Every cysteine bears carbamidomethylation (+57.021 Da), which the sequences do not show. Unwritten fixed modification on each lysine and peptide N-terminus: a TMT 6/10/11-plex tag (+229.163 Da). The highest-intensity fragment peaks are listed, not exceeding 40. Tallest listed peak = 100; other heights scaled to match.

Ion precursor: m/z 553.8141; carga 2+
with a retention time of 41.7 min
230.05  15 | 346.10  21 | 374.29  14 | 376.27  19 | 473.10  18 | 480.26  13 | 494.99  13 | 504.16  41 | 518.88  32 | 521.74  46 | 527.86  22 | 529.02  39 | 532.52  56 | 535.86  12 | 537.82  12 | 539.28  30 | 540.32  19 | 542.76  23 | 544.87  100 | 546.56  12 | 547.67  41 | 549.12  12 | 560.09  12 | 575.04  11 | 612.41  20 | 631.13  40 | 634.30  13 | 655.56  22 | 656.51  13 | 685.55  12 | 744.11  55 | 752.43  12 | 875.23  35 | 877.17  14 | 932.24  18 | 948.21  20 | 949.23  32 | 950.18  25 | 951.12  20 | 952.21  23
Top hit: GSVSALMGR
Assignment confidence: 98%
Modified residues: only the fixed ones
Molecular formula: C43[13C]4H84N13[15N]O14S
Matched intensity: 31%
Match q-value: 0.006
Species: Mus musculus
Measured neutral mass: 1105.614 Da
Order not shown by the fragments: G1-V3
Fragment assignments: p-H2O^2 (544.87); b6 (744.11); b5 (631.13); b7 (875.23); a2 (346.10); b3 (473.10); b8 (932.24); y6 (634.30); b4 (560.09)

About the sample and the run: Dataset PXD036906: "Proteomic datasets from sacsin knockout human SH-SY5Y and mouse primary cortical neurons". Sample: Mus musculus. Protease for the digest: trypsin. Fragmentation mode: CID. MS2 resolution: low (0.5 m/z tolerance).